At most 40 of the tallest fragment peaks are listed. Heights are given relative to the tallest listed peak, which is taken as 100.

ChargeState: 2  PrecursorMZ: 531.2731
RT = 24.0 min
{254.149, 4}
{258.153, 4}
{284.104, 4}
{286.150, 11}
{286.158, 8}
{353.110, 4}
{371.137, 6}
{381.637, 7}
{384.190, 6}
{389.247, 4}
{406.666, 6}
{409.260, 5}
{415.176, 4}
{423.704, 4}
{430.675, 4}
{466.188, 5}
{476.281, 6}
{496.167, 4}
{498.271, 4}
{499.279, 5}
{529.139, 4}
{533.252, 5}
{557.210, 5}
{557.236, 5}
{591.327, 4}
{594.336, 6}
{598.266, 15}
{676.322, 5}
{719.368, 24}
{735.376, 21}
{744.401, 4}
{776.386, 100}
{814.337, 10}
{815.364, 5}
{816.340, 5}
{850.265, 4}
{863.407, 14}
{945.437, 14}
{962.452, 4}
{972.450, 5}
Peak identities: 389.247: y3 +ITR | 476.281: y4 +S | 719.368: y7 +GDA | 776.386: y8 +G | 962.452: y9 +W | 286.158: b2 +VW | 258.153: y2-H2O | 945.437: y9-NH3
Leading candidate: VWGGDASITR, probability 99%
Formula: C46H72N14O15; Calculated monoisotopic mass: 1060.5302 Da; Explained intensity: 46%; Backbone bonds with an ion: 5 of 9; Protein match: TonB-dependent outer membrane channel HutA (hutA, A0A0H3CA06); Organism: Caulobacter vibrioides; Measured neutral mass: 1060.532 Da; Termini: one end was not made by the enzyme; Order taken from the database: G4-A6, I8-R10

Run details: Organism(s): Caulobacter vibrioides NA1000. The sample: strain: NA1000; medium: PYE. Digestion of the proteins employed trypsin. MS/MS acquired on timsTOF Pro.